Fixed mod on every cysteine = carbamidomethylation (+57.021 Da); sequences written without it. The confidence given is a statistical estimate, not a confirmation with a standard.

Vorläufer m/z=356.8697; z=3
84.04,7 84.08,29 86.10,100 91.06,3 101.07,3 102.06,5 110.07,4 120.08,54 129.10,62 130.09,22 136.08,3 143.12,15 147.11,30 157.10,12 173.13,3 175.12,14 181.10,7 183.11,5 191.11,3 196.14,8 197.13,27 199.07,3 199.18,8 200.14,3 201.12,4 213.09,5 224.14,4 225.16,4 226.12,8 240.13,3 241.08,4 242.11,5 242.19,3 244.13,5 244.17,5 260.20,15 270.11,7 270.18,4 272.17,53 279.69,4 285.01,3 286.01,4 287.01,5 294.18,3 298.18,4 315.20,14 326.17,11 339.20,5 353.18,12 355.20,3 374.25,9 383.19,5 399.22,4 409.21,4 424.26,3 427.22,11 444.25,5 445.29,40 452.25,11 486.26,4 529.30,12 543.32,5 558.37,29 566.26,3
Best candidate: unassigned
Neutral mass: 1067.587 Da

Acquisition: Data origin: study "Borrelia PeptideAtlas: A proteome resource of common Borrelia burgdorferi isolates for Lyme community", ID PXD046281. organism=Borreliella burgdorferi. Sample conditions: run type: fraction series; strain: B31-5A4; extract: total proteome, high pH reversed-phase fractionation; fraction: fraction 11.